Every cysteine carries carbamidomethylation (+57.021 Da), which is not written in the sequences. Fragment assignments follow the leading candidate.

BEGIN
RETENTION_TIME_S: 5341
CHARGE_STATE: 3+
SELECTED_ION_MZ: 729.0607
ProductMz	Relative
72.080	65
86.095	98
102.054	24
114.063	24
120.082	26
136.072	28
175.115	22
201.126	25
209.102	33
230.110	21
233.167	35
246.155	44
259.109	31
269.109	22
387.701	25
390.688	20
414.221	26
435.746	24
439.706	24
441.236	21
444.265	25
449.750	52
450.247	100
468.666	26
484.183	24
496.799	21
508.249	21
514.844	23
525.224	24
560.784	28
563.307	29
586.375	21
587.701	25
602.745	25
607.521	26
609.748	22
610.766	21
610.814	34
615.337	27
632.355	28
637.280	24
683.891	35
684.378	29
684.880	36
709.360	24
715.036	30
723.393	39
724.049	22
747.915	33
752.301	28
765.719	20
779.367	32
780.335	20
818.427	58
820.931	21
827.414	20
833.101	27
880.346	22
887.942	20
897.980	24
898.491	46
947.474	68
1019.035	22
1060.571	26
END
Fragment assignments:
72.08 imm. V
86.10 imm. L/I
102.05 imm. E
209.10 b2
246.16 y2
449.75 b9^2
563.31 b11^2
615.34 y5-NH3
632.36 y5
684.38 b13^2
684.88 b13^2 13C
723.39 p-NH3^3
818.43 y6
820.93 b15^2
898.49 b9
947.47 y7
1060.57 y8
First choice: AHAVHPITAVQLEWSLWAR
Confidence: good
Next best: n/a
Modified residues: none
Chemical formula: C102H153N29O25
Precursor error: +0.5 ppm
Backbone bonds with an ion: 8 of 18
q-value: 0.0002
Source protein: NADP-dependent oxidoreductase domain-containing protein (L484_022319, W9QJ44)
Residues: 171-189
Stretches of unproven order: A1-H2, A3-A9, V10-Q11, L16-W17, A18-R19

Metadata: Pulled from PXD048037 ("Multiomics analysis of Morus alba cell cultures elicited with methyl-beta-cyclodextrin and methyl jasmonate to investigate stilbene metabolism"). Organism: Morus alba. Digested with trypsin. MS/MS on 6550 iFunnel Q-TOF LC/MS, fragmentation by CID.